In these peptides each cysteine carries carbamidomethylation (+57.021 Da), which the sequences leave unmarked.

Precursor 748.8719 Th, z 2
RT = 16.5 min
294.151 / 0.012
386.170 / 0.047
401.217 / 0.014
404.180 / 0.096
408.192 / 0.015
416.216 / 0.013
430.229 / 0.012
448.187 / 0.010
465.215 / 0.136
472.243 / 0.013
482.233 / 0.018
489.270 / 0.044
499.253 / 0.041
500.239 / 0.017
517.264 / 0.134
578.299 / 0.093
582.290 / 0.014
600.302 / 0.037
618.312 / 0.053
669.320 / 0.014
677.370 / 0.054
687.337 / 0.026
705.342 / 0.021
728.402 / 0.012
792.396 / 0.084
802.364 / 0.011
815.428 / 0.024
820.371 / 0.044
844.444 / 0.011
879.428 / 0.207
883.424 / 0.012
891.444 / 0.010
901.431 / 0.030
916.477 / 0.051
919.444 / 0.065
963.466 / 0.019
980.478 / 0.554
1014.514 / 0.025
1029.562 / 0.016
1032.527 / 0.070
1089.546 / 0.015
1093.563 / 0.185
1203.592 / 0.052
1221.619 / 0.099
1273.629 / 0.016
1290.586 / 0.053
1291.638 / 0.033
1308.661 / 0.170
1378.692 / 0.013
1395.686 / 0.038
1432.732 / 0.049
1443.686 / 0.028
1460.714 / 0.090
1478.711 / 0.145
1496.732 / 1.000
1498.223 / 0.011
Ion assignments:
294.151: y2
386.170: b4-H2O
401.217: y4-CH4SO
404.180: b4
408.192: y3
416.216: internal-SSQI
430.229: internal-SQIT
448.187: y4-NH3
465.215: y4
482.233: y9-NH3²⁺
489.270: a5
499.253: b5-H2O
500.239: b5-NH3
517.264: b5
578.299: y5
600.302: b6-H2O
618.312: b6
677.370: y6
687.337: b7-H2O
705.342: b7
728.402: y7-CH4SO
792.396: y7
802.364: b8-H2O
815.428: y8-CH4SO
820.371: b8
879.428: y8
891.444: a9
901.431: b9-H2O
916.477: y9-CH4SO
919.444: b9
980.478: y9
1014.514: b10-H2O
1029.562: y10-CH4SO
1032.527: b10
1089.546: b11
1093.563: y10
1203.592: b12
1221.619: y11
1291.638: y12-NH3
1308.661: y12
1395.686: y13
1496.732: precursor
Proposed sequence: TSSQITSDVIGNM[+15.9949]K (prob. 99%)
Monoisotopic mass: 1495.7188 Da | Precursor mass error: +7.0 ppm

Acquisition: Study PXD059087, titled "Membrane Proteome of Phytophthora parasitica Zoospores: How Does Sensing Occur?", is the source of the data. Species: Phytophthora nicotianae. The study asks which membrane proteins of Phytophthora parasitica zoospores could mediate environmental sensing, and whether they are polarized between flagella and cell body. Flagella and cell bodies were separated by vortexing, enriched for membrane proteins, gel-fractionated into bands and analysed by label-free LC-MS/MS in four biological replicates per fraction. Recorded for this sample: material: zoospore flagella membrane fraction; time: zoospore stage; medium: V8 liquid medium, then 2% water agar for 7 days, zoospores released in water; extract: membrane-enriched (Mem-PER), SDS-PAGE gel band in-gel tryptic digest. Proteolysis: trypsin. The experiment used timsTOF Pro as its mass spectrometer.